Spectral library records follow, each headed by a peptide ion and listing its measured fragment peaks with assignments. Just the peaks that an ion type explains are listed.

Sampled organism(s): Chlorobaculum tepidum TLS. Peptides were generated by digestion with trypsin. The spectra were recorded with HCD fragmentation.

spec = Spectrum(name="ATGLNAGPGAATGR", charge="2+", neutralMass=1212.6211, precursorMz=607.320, mz=[186.087, 212.103, 215.114, 226.119, 228.134, 230.114, 232.140, 254.150, 272.160, 283.140, 285.156, 297.156, 315.172, 315.203, 316.162, 325.187, 333.188, 343.198, 356.193, 387.198, 404.226, 439.230, 440.214, 457.241, 475.262, 510.267, 511.252, 528.278, 532.284, 612.310, 629.337, 668.348, 669.332, 686.358, 757.395, 854.411, 871.438, 984.521, 1024.517, 1041.542], int=[8, 43, 2, 5, 5, 8, 5, 3, 3, 4, 7, 4, 7, 11, 3, 3, 6, 3, 3, 2, 10, 3, 8, 3, 6, 3, 2, 3, 10, 5, 64, 4, 8, 100, 52, 12, 70, 4, 3, 14], ann=["int(NA)", "b_3-H2O", "y_2-NH3", "int(AGP)", "int(LN)", "b_3", "y_2", "int(TGL-H2O)", "int(TGL)", "int(AGPG)", "int(GLN)", "int(PGAA)", "y_7 2+", "a_4", "y_3-NH3", "b_4-H2O", "y_3", "b_4", "int(GLNA)", "y_4-NH3", "y_4", "b_5-H2O", "b_5-NH3", "b_5", "y_5", "b_6-H2O", "b_6-NH3", "b_6", "y_6", "y_7-NH3", "y_7", "y_8-H2O", "y_8-NH3", "y_8", "y_9", "y_10-NH3", "y_10", "y_11", "y_12-NH3", "y_12"])
Conf.: 0.99

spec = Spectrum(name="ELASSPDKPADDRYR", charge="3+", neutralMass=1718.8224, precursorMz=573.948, mz=[213.087, 215.139, 225.124, 243.133, 247.645, 296.161, 305.159, 341.181, 446.717, 469.559, 493.240, 494.284, 501.760, 502.253, 510.765, 567.274, 567.945, 568.279, 608.295, 609.310, 616.805, 624.299, 660.321, 694.833, 703.837, 730.348, 739.355, 874.419, 875.404, 892.431], int=[17, 94, 14, 24, 10, 11, 54, 16, 30, 12, 9, 23, 19, 9, 100, 8, 30, 37, 10, 13, 100, 10, 52, 8, 76, 9, 96, 9, 24, 12], ann=["int(PD)", "a_2", "b_2-H2O", "b_2", "y_3 2+", "b_3-H2O", "y_4 2+", "int(PDK)", "y_7 2+", "y_12 3+", "y_13 3+", "y_3", "y_8-H2O 2+", "y_8-NH3 2+", "y_8 2+", "b_6-H2O", "precursor-H2O 3+", "y_9 2+", "y_10-NH3 2+", "y_4", "y_10 2+", "int(PDKPAD)", "y_11 2+", "y_12-H2O 2+", "y_12 2+", "y_13-H2O 2+", "y_13 2+", "y_7-H2O", "y_7-NH3", "y_7"])
Conf.: 0.99